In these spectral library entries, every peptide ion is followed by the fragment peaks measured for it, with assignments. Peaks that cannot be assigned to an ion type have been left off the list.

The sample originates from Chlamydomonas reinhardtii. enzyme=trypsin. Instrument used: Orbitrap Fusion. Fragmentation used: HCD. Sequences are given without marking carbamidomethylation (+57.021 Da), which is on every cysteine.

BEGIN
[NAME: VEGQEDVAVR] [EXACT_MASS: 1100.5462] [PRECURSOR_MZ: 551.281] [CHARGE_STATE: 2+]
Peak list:
175.119:12% [y1]
201.123:52% [a2]
229.118:45% [b2]
274.187:9% [y2]
297.119:6% [EGQ-H2O internal]
315.129:6% [EGQ internal]
345.224:22% [y3]
444.293:13% [y4]
542.276:5% [p-H2O++]
559.318:20% [y5]
688.362:32% [y6]
816.421:11% [y7]
856.418:12% [y8-NH3]
873.442:100% [y8]
984.476:6% [y9-H2O]
1002.483:12% [y9]
1003.488:12% [y9 M+1]
END
Posterior probability: 0.99

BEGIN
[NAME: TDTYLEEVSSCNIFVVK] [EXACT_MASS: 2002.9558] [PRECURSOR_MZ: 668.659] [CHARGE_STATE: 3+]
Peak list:
147.113:36% [y1]
217.082:90% [b2]
246.181:61% [y2]
318.128:40% [b3]
345.248:39% [y3]
492.318:55% [y4]
705.309:41% [b6-H2O]
719.446:64% [y6]
723.319:43% [b6]
879.478:60% [y7]
966.507:86% [y8]
1053.540:100% [y9]
END
Posterior probability: 0.99